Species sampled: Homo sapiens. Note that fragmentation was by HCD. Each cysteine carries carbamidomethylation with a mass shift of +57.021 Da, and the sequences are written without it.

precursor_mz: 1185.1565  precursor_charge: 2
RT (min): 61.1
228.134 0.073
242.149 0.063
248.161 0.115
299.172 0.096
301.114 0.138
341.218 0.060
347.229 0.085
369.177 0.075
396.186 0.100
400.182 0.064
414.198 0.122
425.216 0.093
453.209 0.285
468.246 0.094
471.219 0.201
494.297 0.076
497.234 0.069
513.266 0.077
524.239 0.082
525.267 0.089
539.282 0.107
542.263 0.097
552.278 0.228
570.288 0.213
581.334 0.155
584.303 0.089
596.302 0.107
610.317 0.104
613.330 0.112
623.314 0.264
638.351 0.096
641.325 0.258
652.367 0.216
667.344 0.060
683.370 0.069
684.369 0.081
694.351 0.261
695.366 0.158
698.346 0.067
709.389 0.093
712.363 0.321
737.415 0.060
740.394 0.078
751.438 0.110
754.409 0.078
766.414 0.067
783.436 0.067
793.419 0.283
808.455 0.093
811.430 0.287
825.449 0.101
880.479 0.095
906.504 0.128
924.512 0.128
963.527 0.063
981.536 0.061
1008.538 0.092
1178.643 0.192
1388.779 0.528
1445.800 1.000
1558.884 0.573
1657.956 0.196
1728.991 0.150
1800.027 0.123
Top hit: GLGAGDVAAVLGPLGLQEVASFVTK 98%
Molecular formula: C107H177N27O33 | Error: -0.7 ppm | Matched intensity: 77% | Cleavages seen: 18 of 24 | Protein's organism: Homo sapiens
Fragment ions: y2+ at 248.161; y3+ at 347.229; y4+ at 494.297; y5+ at 581.334; y6+ at 652.367; y7+ at 751.438; y8+ at 880.479; y9+ at 1008.538; y11+ at 1178.643; y13+ at 1388.779; y14+ at 1445.800; y15+ at 1558.884; y16+ at 1657.956; y17+ at 1728.991; y18+ at 1800.027; b3+ at 228.134; b4+ at 299.172; b6+ at 471.219; b7+ at 570.288; b8+ at 641.325; b9+ at 712.363; b10+ at 811.430; b11+ at 924.512; b12+ at 981.536; b6-H2O+ at 453.209; b7-H2O+ at 552.278; b8-H2O+ at 623.314; b9-H2O+ at 694.351; b10-H2O+ at 793.419; b11-H2O+ at 906.504; b12-H2O+ at 963.527; a8+ at 613.330; a9+ at 684.369; a10+ at 783.436; LQ internal at 242.149; GAGD internal at 301.114; VAAV internal at 341.218; PLGLQE internal at 638.351